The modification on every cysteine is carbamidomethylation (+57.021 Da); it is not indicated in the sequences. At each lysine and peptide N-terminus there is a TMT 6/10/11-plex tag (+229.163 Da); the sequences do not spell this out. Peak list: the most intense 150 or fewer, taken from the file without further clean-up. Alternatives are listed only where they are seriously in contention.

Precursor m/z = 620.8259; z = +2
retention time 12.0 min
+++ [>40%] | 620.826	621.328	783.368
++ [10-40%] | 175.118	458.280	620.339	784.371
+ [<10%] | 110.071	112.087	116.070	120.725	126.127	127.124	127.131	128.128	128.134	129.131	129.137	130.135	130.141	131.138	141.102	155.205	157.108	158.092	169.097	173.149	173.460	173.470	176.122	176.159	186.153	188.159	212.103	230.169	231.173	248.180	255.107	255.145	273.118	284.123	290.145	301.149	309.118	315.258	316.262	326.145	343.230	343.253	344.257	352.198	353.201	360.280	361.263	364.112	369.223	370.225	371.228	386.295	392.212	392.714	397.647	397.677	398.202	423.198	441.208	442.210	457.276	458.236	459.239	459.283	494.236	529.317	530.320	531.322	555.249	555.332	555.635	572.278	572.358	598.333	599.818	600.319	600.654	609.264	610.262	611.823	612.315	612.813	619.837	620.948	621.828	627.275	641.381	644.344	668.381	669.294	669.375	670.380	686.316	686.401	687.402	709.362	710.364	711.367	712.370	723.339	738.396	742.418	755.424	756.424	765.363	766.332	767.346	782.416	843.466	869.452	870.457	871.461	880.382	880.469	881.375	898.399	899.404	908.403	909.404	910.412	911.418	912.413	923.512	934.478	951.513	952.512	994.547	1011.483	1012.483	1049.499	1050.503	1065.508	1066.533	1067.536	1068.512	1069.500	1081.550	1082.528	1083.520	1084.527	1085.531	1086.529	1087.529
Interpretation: LDPNNPADR, confident, 99%
Modified residues: only the fixed ones | Explained intensity: 79% | Backbone bonds with an ion: 8 of 8 | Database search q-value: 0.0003 | Protein's organism: Chaetomium thermophilum | Neutral mass: 1239.637 Da
Fragment matches: y1+ at 175.118, y2+ at 290.145, y4+ at 458.236, y5+ at 572.278, y6+ at 686.316, y7+ at 783.368, y8+ at 898.399, b1+ at 343.253, b2+ at 458.280, b3+ at 555.332, b4+ at 669.375, b6+ at 880.469, b7+ at 951.513, b8+ at 1066.533, y1-H2O+ at 157.108, y1-NH3+ at 158.092, y2-NH3+ at 273.118, y4-NH3+ at 441.208, y5-NH3+ at 555.249, y6-NH3+ at 669.294, y7-H2O+ at 765.363, y8-H2O+ at 880.382, y8-NH3+ at 881.375, b7-NH3+ at 934.478, b8-NH3+ at 1049.499, a1+ at 315.258, a4+ at 641.381, a7+ at 923.512, p-H2O++ at 611.823, p-NH3++ at 612.315, p++ at 620.826, internal PA-CO at 141.102, internal PA at 169.097, internal PN at 212.103, internal PAD at 284.123, internal PNN at 326.145, internal PNNP at 423.198, internal PNNPA at 494.236, internal PNNPAD at 609.264, Imm-R-NH3 at 112.087, intact tag at 230.169, reporter at 126.127, reporter at 127.124, reporter at 127.131, reporter at 128.128, reporter at 128.134, reporter at 129.131, reporter at 129.137, reporter at 130.135, reporter at 130.141, reporter at 131.138, y1+ 13C at 176.122, intact tag 13C at 231.173, a1+ 13C at 316.262, b1+ 13C at 344.257, y4-NH3+ 13C at 442.210, y4+ 13C at 459.239, b2+ 13C at 459.283, internal PNNPAD 13C at 610.262, p-NH3++ 13C at 612.813, p++ 13C at 621.328, p++ 13C2 at 621.828, b4+ 13C at 670.380, y7+ 13C at 784.371, y8+ 13C at 899.404, b7+ 13C at 952.512, b8-NH3+ 13C at 1050.503, b8+ 13C at 1067.536
Likely also present: LADPNEPPR (2+), giving y3+ at 369.223, b3+ at 529.317, y6+ at 709.362, b6+ at 869.452

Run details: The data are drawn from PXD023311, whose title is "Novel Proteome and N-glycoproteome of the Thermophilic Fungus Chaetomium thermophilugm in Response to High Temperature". Derived from Thermochaetoides thermophila. Recorded for this sample: strain: CGMCC 3.17990; material: mycelium; medium: CCM medium; time: 3 days growth; temperature: 30, 50 and 55 °C mixed in one TMT set; fraction: 6. Proteins were subjected to digestion with trypsin. These are HCD spectra acquired on Q Exactive Plus.